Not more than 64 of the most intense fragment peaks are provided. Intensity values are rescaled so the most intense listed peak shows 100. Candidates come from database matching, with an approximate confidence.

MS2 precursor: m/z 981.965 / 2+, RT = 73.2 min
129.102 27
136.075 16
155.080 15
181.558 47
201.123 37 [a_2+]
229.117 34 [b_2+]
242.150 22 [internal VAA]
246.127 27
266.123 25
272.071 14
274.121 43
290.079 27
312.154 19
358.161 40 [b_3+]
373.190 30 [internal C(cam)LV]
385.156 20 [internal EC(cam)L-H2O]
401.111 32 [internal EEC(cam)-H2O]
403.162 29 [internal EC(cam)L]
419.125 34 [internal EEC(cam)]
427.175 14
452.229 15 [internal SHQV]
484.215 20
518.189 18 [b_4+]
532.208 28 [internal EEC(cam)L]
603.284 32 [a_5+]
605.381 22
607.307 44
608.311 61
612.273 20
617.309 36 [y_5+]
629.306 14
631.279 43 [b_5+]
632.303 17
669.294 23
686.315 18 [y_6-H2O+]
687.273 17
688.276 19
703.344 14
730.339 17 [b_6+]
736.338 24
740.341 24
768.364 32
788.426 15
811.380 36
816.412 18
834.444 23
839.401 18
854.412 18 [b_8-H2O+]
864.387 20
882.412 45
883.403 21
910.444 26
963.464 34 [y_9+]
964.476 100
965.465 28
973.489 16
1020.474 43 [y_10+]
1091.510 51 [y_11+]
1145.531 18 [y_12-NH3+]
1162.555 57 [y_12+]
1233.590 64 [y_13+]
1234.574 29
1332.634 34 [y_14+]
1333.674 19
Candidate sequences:
#1 VEEC(cam)LVAAAGGTTSHQVSF - almost certain
Mods: carbamidomethylation on C4
Formula: C83H131N23O30S
Calculated monoisotopic mass: 1961.9153 Da
Share of listed intensity explained: 44%
Protein match: Electrogenic aspartate/glutamate antiporter SLC25A13, mitochondrial (SLC25A13, Q9UJS0)
Residues: 199-217
Neutral mass: 1961.915 Da

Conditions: Sample species: Homo sapiens. Proteins were subjected to digestion with chymotrypsin. Precursors were fragmented using HCD; instrument: Orbitrap Eclipse.